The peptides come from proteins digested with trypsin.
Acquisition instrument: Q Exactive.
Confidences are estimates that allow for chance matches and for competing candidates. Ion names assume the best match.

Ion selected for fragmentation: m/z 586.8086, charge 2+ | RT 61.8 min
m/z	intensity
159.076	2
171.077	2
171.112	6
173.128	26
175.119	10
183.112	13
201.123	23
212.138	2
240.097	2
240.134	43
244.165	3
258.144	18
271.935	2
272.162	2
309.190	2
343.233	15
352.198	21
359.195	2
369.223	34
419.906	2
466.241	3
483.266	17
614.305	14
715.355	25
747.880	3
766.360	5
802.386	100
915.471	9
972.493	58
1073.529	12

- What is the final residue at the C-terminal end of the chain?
  R (arginine).

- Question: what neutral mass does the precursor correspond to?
  1171.603 Da = 2 × (m/z − 1.00728).

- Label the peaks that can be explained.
  175.119: y1, 369.223: y3, 483.266: y4, 614.305: y5, 715.355: y6, 802.386: y7, 915.471: y8, 972.493: y9, 1073.529: y10, 201.123: b2, 258.144: b3, 352.198: y3-NH3, 466.241: y4-NH3, 183.112: b2-H2O, 240.134: b3-H2O, 173.128: a2, 159.076: internal-TG, 171.112: internal-GI, 272.162: internal-TGI, 359.195: internal-TGIS

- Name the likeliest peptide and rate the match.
  - VTGISTMNPPR (confidence 99%)